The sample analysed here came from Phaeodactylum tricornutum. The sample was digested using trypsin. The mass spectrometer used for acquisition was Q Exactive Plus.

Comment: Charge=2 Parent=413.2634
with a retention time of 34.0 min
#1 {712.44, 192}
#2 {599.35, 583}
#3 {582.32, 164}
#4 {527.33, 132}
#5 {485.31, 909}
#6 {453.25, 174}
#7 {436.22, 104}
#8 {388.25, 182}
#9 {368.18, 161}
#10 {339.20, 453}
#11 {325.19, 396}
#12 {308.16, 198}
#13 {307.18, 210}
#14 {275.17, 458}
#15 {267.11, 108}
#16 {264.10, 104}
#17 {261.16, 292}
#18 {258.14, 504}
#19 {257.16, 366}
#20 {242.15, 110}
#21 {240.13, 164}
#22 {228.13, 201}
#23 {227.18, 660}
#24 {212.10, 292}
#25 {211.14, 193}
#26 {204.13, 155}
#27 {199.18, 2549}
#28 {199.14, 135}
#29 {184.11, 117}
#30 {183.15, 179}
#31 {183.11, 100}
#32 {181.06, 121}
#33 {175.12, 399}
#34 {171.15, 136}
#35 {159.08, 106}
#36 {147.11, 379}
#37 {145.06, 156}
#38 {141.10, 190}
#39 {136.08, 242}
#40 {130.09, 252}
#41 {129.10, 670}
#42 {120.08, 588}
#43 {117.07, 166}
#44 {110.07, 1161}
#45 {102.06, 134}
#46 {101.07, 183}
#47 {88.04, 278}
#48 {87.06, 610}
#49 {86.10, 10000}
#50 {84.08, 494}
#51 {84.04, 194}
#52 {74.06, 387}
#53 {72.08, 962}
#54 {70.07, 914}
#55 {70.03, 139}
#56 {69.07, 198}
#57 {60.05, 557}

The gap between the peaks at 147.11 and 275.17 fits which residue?
The residue matching the gap of 128.06 is glutamine (Q), residue mass 128.06.

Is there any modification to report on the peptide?
Nope.

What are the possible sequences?
- LLNPLQK	99%

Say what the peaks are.
y1 +K 147.11, y2 +Q 275.17, y3 +L 388.25, y4 +P 485.31, y5 +N 599.35, y6 +L 712.44, b2 +LL 227.18, y1-H2O 129.10, y1-NH3 130.09, y2-H2O 257.16, y2-NH3 258.14, y5-NH3 582.32, a2 199.18, internal-PL-CO 183.15, internal-NP-CO 184.11, internal-PL 211.14, internal-NP 212.10, internal-LN 228.13, internal-LQ 242.15, internal-LNP 325.19, internal-PLQ 339.20, internal-NPLQ 453.25, immonium P 70.07, immonium Q-NH3 84.04, immonium K-NH3 84.08, immonium L/I 86.10, immonium N 87.06, immonium Q 101.07

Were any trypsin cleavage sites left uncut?
No.